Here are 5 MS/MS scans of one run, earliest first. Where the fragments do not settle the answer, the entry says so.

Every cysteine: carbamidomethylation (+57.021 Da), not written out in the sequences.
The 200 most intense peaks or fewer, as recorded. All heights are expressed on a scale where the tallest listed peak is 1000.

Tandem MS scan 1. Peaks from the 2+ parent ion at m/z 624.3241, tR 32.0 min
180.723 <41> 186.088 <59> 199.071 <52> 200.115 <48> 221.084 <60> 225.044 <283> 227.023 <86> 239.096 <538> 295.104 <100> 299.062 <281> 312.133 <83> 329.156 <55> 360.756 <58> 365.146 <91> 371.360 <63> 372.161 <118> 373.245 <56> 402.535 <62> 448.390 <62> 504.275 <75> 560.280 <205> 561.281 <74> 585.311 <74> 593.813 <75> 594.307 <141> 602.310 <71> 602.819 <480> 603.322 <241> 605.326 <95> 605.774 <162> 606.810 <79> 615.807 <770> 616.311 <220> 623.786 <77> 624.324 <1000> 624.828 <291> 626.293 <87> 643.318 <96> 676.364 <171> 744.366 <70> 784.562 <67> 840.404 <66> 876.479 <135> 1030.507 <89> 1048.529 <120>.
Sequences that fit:
* (+43.01)-RGDTVATLSER (fairly confident)
Molecular formula: C49H86N18O20
Bonds covered: 5 of 10
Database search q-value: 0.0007
Observed mass: 1246.634 Da
Assignments: 200.115 is b1 | 372.161 is b3 | 504.275 is y4 | 605.326 is y5 | 615.807 is p-NH3^2+ | 616.311 is p-NH3^2+ isotope | 624.324 is p^2+ | 624.828 is p^2+ isotope | 626.293 is b6-NH3 | 643.318 is b6 | 676.364 is y6 | 744.366 is b7 | 876.479 is y8 | 1048.529 is y10

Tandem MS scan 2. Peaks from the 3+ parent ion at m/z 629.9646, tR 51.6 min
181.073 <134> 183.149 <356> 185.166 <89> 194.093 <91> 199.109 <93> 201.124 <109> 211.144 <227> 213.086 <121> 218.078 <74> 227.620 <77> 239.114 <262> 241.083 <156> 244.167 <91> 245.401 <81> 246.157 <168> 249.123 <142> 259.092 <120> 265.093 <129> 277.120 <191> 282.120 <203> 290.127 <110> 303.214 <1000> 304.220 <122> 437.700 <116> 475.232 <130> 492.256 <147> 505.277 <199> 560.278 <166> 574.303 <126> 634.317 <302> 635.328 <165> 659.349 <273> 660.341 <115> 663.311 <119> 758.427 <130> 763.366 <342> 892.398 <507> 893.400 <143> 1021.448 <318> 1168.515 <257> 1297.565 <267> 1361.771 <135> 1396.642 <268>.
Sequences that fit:
* (+43.01)-HTPLVEFEEEESDKR (fairly confident)
Molecular formula: C80H122N22O31
Bonds covered: 11 of 14
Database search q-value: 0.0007
Observed mass: 1886.872 Da
Assignments: 181.073 is b1 | 183.149 is int PL-CO | 199.109 is int TP | 211.144 is int PL | 241.083 is int EE-H2O | 249.123 is int EF-CO | 259.092 is int EE | 277.120 is int EF | 282.120 is b2 | 303.214 is y2 | 304.220 is y2 isotope | 437.700 is y7-H2O^2+ | 492.256 is b4 | 505.277 is y4 | 634.317 is y5 | 763.366 is y6 | 892.398 is y7 | 893.400 is y7 isotope | 1021.448 is y8 | 1168.515 is y9 | 1297.565 is y10 | 1396.642 is y11

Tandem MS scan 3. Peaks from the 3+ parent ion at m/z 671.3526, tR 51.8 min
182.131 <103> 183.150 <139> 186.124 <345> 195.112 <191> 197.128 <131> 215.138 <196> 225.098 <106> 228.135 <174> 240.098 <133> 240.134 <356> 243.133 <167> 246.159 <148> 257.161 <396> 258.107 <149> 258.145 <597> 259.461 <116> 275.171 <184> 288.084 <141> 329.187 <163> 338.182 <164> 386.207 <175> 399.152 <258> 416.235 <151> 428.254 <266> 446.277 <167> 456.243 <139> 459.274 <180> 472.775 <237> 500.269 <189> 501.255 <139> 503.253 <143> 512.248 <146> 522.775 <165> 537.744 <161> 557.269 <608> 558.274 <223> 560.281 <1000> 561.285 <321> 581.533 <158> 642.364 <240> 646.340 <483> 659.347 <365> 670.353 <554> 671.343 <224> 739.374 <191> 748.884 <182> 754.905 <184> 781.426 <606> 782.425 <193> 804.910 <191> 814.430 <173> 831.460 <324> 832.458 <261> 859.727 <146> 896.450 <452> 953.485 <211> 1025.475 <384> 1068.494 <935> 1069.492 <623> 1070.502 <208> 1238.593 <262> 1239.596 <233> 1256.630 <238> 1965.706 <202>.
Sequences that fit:
* (+43.01)-EDLRLPEGDLGKEIEQK (fairly confident)
Molecular formula: C85H142N24O32
Bonds covered: 10 of 16
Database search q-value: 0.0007
Observed mass: 2011.036 Da
Assignments: 257.161 is y2-H2O | 258.145 is y2-NH3 | 275.171 is y2 | 288.084 is b2 | 386.207 is y3-H2O | 399.152 is int PEGD | 416.235 is y7^2+ | 428.254 is int LGKE | 472.775 is y8^2+ | 500.269 is y4-NH3 | 557.269 is b4 | 558.274 is b4 isotope | 646.340 is y5 | 739.374 is b13-H2O^2+ | 804.910 is b14^2+ | 814.430 is y7-NH3 | 831.460 is y7 | 832.458 is y7 isotope | 896.450 is b7 | 953.485 is b8 | 1068.494 is b9 | 1069.492 is b9 isotope | 1070.502 is b9 2nd isotope | 1238.593 is b11 | 1239.596 is b11 isotope

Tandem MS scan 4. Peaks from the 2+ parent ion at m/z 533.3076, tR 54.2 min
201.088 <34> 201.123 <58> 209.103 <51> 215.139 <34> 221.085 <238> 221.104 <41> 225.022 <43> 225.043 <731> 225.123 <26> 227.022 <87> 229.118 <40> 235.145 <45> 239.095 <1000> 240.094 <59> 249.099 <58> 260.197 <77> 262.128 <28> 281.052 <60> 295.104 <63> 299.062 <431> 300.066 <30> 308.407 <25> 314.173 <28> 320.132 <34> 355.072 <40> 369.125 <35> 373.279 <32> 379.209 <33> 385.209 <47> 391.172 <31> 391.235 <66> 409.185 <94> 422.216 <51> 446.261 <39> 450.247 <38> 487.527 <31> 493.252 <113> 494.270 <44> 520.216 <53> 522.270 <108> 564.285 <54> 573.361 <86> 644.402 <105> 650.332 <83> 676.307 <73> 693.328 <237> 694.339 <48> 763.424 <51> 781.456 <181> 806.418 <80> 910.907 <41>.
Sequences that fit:
* (+43.01)-LQHAAELIK (leaning)
Observed mass: 1064.601 Da
Assignments: 260.197 is y2 | 314.173 is int AEL | 373.279 is y3 | 385.209 is int AAEL | 391.235 is y7^2+ | 409.185 is int HAAE | 422.216 is b3 | 446.261 is y8-H2O^2+ | 493.252 is b4 | 564.285 is b5 | 573.361 is y5 | 644.402 is y6 | 676.307 is b6-NH3 | 693.328 is b6 | 781.456 is y7 | 806.418 is b7

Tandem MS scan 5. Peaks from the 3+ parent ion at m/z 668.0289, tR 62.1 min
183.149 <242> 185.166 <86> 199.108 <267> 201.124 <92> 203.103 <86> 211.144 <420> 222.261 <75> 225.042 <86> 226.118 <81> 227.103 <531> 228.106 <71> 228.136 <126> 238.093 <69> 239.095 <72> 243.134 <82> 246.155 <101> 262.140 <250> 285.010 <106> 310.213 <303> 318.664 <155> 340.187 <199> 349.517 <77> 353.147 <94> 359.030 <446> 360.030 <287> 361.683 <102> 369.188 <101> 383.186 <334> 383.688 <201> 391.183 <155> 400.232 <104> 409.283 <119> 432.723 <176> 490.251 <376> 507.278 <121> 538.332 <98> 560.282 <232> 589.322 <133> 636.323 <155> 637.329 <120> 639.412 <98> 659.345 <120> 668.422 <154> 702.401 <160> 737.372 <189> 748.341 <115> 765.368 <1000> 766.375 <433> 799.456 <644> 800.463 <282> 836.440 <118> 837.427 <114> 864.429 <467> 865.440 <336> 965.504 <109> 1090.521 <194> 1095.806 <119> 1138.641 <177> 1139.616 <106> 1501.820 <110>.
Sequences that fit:
* (+43.01)-GHRIEEVPELPLVVEDK (fairly confident)
Molecular formula: C88H144N24O29
Bonds covered: 12 of 16
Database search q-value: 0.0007
Observed mass: 2001.065 Da
Assignments: 183.149 is int LP-CO | 199.108 is int PE-CO | 211.144 is int LP | 227.103 is int PE | 228.106 is int PE isotope | 238.093 is b2 | 243.134 is int IE | 262.140 is y2 | 310.213 is int PLV | 318.664 is b5^2+ | 340.187 is int PEL | 383.186 is b6^2+ | 383.688 is b6^2+ isotope | 391.183 is y3 | 400.232 is y7^2+ | 409.283 is int PLVV | 432.723 is b7^2+ | 490.251 is y4 | 507.278 is b4 | 589.322 is y5 | 636.323 is b5 | 637.329 is b5 isotope | 702.401 is y6 | 737.372 is a6 | 748.341 is b6-NH3 | 765.368 is b6 | 766.375 is b6 isotope | 799.456 is y7 | 800.463 is y7 isotope | 836.440 is a7 | 864.429 is b7 | 865.440 is b7 isotope | 1090.521 is b9 | 1138.641 is y10

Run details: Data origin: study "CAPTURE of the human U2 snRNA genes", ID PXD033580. The sample was obtained from Homo sapiens. Sample conditions: strain: HEK293 stably expressing dCas9BAP and BirA; material: crosslinked chromatin; treatment: no guide (dCas9 alone); extract: streptavidin pull-down of biotinylated dCas9 (CAPTURE). The sample was digested using trypsin. Note that the data were acquired on Q Exactive with HCD fragmentation.